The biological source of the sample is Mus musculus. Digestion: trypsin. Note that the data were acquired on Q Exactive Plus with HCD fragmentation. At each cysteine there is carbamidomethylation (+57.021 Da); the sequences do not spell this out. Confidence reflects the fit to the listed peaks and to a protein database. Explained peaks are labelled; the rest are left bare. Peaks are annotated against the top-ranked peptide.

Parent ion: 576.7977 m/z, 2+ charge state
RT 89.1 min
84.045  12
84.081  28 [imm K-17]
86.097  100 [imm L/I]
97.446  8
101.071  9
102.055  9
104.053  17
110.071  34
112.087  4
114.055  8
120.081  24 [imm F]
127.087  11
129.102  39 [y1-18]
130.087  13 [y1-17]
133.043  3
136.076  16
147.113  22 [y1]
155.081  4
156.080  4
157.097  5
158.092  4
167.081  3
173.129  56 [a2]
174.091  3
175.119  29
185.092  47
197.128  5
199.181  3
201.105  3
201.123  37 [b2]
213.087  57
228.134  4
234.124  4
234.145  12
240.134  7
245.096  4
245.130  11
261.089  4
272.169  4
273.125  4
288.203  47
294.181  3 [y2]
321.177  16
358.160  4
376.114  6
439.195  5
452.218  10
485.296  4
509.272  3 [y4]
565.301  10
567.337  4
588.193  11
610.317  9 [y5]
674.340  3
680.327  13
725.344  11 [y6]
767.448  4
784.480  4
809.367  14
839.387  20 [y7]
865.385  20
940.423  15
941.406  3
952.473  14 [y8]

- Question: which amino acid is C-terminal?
  K, lysine.

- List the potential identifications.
  SLLNDTTNFK (prob. 0.99)